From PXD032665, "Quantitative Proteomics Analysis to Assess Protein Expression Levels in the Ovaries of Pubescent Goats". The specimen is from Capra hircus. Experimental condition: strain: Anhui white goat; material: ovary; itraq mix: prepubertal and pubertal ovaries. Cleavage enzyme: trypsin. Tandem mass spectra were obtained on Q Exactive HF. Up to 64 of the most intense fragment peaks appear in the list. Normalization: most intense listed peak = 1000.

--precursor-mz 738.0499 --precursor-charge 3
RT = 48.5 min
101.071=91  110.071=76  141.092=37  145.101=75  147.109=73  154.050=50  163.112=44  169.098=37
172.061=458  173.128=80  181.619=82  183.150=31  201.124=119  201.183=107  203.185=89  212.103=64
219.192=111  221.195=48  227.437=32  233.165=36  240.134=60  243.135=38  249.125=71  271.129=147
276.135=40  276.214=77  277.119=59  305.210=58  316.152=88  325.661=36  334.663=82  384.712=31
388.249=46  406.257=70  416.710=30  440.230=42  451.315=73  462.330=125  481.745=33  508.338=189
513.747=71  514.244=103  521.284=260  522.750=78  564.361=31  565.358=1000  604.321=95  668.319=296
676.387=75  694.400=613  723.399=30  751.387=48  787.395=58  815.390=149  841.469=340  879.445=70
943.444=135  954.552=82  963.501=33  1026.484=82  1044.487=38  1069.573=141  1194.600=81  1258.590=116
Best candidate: (itraq8)-TDM(ox)FQTVDLFE(cam)GK(itraq8) (prob. 70%)
Observed mass: 2211.128 Da
Marked peaks:
| m/z | ion |
|---|---|
| 101.071 | Imm-Q |
| 305.210 | cleaved tag |
| 406.257 | b1+ |
| 451.315 | y1+ |
| 508.338 | y2+ |
| 521.284 | b2+ |
| 604.321 | b3-CH4SO+ |
| 668.319 | b3+ |
| 676.387 | y3-H2O+ |
| 694.400 | y3+ |
| 751.387 | b4-CH4SO+ |
| 787.395 | a4+ |
| 815.390 | b4+ |
| 841.469 | y4+ |
| 879.445 | b5-CH4SO+ |
| 943.444 | b5+ |
| 954.552 | y5+ |
| 1026.484 | b6-H2O+ |
| 1044.487 | b6+ |
| 1069.573 | y6+ |
| 1258.590 | b8+ |